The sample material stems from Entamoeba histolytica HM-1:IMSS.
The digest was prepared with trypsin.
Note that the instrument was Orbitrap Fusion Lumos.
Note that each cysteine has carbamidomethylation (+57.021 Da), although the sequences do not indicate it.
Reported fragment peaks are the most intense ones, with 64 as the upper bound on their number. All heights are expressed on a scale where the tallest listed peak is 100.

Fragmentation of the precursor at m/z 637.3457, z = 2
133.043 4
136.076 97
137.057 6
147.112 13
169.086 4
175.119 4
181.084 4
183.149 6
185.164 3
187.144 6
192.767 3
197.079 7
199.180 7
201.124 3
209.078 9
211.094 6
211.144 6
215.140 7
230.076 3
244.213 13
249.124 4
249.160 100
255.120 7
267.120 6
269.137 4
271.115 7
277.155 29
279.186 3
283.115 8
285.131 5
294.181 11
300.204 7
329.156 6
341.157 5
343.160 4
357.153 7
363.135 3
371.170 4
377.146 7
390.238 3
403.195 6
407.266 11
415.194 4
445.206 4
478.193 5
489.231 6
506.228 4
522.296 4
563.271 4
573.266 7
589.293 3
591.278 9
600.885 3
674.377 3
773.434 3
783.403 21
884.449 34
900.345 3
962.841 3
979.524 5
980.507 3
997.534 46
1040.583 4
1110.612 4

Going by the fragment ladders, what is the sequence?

The neutral mass of the precursor (m/z 637.3457, 2+) is 1272.677 Da.

y ions: C-terminus first, starting mass water plus a proton (19.018):
y1 147.112: +128.094 = K
y2 294.181: +147.069 = F
y3 407.266: +113.085 = L/I
y4 522.296: +115.030 = D
y6 783.403: +261.107 = possibly F + N
y7 884.449: +101.046 = T
y8 997.534: +113.085 = L/I
y9 1110.612: +113.078 = L/I
Remaining mass between the last y ion and MH+: 163.07 = Y

The b-ion series, read from the N-terminus, with a start of 1.007 (one proton):
b2 277.155: +276.148 = possibly L/I + Y
b3 390.238: +113.083 = L/I
b ion 980.507: +590.269 = a stretch of undetermined residues
Final b -> MH+ less water: 275.17 = possibly F + K

Together the steps give YLLT[gap 261.107]DLFK, with each open stretch written as its mass. Leu and Ile weigh the same, so both are written L.

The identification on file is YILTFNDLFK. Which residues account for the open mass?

261.107 = FN (calculated 261.111)
The peptide's calculated mass is 1272.675 Da.

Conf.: 99%
Peak annotations: y(1)+ +K 147.112, y(2)+ +F 294.181, y(3)+ +L 407.266, y(4)+ +D 522.296, y(6)+ +FN 783.403, y(7)+ +T 884.449, y(8)+ +L 997.534, y(9)+ +I 1110.612, b(2)+ +YI 277.155, b(3)+ +L 390.238, b(8)+ 980.507, y(8)-H2O+ 979.524, a(2)+ 249.160, LT-CO internal 187.144, LT internal 215.140, ND internal 230.076, TF internal 249.124, NDL internal 343.160, FND internal 377.146, TFND internal 478.193, imm. Y 136.076